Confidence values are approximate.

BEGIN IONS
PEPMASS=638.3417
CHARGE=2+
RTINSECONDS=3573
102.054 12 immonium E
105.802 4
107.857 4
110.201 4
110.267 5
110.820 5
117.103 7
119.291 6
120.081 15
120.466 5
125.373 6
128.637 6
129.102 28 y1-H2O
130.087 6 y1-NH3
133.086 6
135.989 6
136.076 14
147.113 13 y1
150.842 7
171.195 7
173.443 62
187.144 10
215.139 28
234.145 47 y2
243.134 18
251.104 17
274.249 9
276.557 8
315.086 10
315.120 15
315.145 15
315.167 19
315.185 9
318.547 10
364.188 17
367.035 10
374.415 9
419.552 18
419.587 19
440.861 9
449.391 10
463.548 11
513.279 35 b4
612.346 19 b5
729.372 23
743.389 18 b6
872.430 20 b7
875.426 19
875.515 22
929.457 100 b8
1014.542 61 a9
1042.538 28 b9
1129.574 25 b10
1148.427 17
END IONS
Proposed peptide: RIQDVMEGLSK [near certain]
Modified residues: none
Mass error: +2.8 ppm
Intensity explained: 44%
Backbone bonds with an ion: 7 of 10
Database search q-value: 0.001
Protein: Pleckstrin homology domain-containing family A member 5 (PLEKHA5, Q9HAU0)
Protein positions: 764-774
Protein's organism: Homo sapiens
Measured neutral mass: 1274.669 Da
Order taken from the database: R1-D4

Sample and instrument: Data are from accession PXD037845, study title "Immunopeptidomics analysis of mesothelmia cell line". Sample from Homo sapiens. Digestion: none; peptides measured without protease treatment. Measured on Orbitrap Fusion.